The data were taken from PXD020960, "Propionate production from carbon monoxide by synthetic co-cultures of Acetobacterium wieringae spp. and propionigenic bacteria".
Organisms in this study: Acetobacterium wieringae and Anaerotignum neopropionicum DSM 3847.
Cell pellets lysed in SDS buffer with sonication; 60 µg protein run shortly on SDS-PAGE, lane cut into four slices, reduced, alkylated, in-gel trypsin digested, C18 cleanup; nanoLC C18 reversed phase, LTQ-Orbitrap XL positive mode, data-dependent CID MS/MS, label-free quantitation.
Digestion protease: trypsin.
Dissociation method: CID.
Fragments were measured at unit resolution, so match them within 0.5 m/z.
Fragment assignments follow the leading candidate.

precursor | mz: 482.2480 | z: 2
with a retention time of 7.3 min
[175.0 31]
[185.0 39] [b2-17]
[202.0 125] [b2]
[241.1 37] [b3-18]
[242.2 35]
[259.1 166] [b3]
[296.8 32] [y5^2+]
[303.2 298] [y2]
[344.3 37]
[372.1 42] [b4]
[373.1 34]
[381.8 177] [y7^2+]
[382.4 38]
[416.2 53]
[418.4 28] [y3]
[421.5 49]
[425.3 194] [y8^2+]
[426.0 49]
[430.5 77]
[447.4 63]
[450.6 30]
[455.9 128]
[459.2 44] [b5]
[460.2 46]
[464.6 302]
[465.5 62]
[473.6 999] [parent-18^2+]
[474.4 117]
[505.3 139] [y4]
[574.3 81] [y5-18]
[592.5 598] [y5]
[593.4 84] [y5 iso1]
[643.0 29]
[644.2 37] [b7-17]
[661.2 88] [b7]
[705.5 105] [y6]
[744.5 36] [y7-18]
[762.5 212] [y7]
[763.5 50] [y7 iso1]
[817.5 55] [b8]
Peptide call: NSGLSSDRK - secure
Formula: C37H66N14O16
Calculated monoisotopic mass: 962.4781 Da
Bonds covered: 8 of 8
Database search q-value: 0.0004
Protein match: Clostridial hydrophobic W (FXB42_00070, A0A5D0WVC5)
Location: 468-476
Species: Acetobacterium wieringae
Peptide ends: one end was not made by the enzyme
Order taken from the database: none